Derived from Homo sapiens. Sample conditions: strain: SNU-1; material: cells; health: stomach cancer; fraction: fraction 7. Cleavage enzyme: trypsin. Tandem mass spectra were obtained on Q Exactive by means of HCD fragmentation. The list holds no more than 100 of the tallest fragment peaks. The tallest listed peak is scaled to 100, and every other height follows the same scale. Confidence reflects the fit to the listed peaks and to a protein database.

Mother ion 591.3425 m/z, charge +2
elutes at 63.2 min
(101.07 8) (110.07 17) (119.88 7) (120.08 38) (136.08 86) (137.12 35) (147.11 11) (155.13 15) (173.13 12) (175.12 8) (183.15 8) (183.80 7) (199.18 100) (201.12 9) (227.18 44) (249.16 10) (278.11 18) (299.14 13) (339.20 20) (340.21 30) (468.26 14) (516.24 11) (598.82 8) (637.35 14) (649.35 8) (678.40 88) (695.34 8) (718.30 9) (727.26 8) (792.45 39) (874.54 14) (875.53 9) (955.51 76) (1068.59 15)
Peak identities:
155.13  y1
340.21  y3
468.26  y4
678.40  y6
792.45  y7
955.51  y8
1068.59  y9
227.18  b2
137.12  y1-H2O
199.18  a2
278.11  internal YN
339.20  internal PLQ
101.07  immonium Q
136.08  immonium Y
Match: ILYNPLQGQK[Label:13C(6)15N(2)]
Estimated confidence: confident, 99%
Lower-ranked matches: n/a
Modified residues: a heavy SILAC label on K10 | Formula: C48[13C]6H88N12[15N]2O15 | Source protein: CCN family member 1 (CCN1, O00622) | Location: 219-228